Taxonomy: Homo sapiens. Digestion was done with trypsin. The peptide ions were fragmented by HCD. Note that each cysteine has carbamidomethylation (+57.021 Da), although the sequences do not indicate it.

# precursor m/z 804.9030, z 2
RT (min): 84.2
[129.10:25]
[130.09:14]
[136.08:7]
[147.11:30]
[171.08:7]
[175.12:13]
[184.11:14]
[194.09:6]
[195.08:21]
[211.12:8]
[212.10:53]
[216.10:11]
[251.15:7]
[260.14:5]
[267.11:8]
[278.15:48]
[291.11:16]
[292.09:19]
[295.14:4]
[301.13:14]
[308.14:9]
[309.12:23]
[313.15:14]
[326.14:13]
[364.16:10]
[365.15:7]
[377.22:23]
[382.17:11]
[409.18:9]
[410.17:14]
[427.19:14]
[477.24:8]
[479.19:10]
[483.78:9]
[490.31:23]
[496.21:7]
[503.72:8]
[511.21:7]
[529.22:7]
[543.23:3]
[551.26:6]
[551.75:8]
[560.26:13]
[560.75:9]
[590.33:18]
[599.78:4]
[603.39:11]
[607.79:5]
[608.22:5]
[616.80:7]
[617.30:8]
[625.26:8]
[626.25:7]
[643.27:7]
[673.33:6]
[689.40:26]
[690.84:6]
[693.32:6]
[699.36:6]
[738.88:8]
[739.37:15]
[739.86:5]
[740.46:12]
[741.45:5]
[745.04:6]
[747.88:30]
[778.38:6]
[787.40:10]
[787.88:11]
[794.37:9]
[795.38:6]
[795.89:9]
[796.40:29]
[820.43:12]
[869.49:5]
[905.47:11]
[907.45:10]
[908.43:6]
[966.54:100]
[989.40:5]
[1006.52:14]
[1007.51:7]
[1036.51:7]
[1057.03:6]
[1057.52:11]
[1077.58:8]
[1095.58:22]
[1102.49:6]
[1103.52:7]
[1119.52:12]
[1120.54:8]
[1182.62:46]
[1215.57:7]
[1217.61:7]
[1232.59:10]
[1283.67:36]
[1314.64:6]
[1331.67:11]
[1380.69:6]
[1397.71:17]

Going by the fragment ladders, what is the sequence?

The 2+ precursor at m/z 804.9030 corresponds to a neutral mass of 1607.791 Da.

Beginning at water plus a proton (19.018), read the y ions from the C-terminus:
y1 147.11: +128.09 = K
y2 278.15: +131.04 = M
y3 377.22: +99.07 = V
y4 490.31: +113.09 = L/I
y5 603.39: +113.08 = L/I
y7 869.49: +266.10 = a gap (could be E + H, in either order)
y8 966.54: +97.05 = P
y9 1095.58: +129.04 = E
y10 1182.62: +87.04 = S
y11 1283.67: +101.05 = T
y12 1397.71: +114.04 = N
Mass difference, last y ion to MH+: 211.09 = a gap (could be N + P, in either order)

b series, read from the N-terminus, beginning at a proton (1.007):
b2 212.10: +211.09 = a gap (could be N + P, in either order)
b3 326.14: +114.04 = N
b4 427.19: +101.05 = T
b6 643.27: +216.08 = a gap (could be D + T, or E + S, in either order)
b(n) 1232.59: +589.32 = residues left unassigned
b(n) 1331.67: +99.08 = V
Last b -> MH+ - H2O (whole peptide): 259.12 = a gap (could be C(+57.02) + V, or K + M, or M + Q, in either order)

These singly charged ions give only part of the sequence: (211.09 Da)NTSEP(266.10 Da)LLVMK. L is written for L/I.

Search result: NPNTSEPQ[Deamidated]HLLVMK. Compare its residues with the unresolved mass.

NP weighs 211.096, for the gap of 211.09.
Q[Deamidated]H weighs 266.102, for the gap of 266.10.
Calculated mass 1607.798 Da; observed 1607.791 Da.

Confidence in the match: very high, 99%
Peaks accounted for: y8 966.54 | b2 212.10 | y2 278.15 | y10 1182.62 | y11 1283.67 | y13^2+ 747.88 | y1 147.11 | p-NH3^2+ 796.40 | internal-PQ[Deamidated]HLLV 689.40 | y1-H2O 129.10 | y3 377.22 | y4 490.31 | b3-NH3 309.12 | y9 1095.58 | b2-NH3 195.08 | internal-PQ[Deamidated]HLL 590.33 | y12 1397.71 | y13-NH3^2+ 739.37 | a2 184.11 | b4-NH3 410.17 | b4 427.19 | internal-PNT 313.15 | y1-NH3 130.09 | b10^2+ 560.26 | b3 326.14 | internal-NT 216.10 | y5 603.39 | b12 1331.67 | b11 1232.59 | internal-PQ[Deamidated]H 364.16 | b3-H2O 308.14 | b4-H2O 409.18 | y8^2+ 483.78 | p-H2O^2+ 795.89 | b6-H2O 625.26 | internal-Q[Deamidated]H 267.11 | y13-H2O^2+ 738.88 | internal-PQ[Deamidated]HL 477.24 | b9^2+ 503.72 | b11^2+ M+1 617.30 | y9-H2O 1077.58 | b10-NH3^2+ 551.75 | internal-PNTSE 529.22 | b11-NH3 1215.57 | internal-HL 251.15 | b5-H2O 496.21 | b11^2+ 616.80 | b6 643.27 | b12-NH3 1314.64 | y12^2+ 699.36 | b2-H2O 194.09 | y12-NH3 1380.69 | b10-H2O^2+ 551.26 | y12-NH3^2+ 690.84 | b10-NH3 1102.49 | y2-H2O 260.14 | b11-H2O^2+ 607.79 | b9-NH3 989.40 | y7 869.49